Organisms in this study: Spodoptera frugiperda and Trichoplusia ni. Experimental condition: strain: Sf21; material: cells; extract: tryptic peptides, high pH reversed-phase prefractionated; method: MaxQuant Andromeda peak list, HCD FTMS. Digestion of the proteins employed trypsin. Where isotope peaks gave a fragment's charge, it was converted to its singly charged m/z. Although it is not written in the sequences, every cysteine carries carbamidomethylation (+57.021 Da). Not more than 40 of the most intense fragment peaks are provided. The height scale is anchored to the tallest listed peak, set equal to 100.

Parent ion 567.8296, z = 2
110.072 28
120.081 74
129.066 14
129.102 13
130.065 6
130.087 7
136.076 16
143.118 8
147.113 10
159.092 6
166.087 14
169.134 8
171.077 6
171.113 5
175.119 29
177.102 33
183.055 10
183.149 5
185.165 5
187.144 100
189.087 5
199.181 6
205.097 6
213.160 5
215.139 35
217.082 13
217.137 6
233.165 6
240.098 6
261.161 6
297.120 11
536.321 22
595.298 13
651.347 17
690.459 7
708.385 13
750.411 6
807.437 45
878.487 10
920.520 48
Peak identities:
175.119,y1
536.321,y4
651.347,y5
750.411,y6
807.437,y7
920.520,y8
215.139,b2
187.144,a2
143.118,internal-LG-CO
171.113,internal-LG
233.165,internal-FL-CO
261.161,internal-FL
120.081,F immonium
Possible sequences: {"TLLGVDFLTR": 0.99}
Chemical formula: C52H87N13O15
Intensity explained: 59%
Measured neutral mass: 1133.645 Da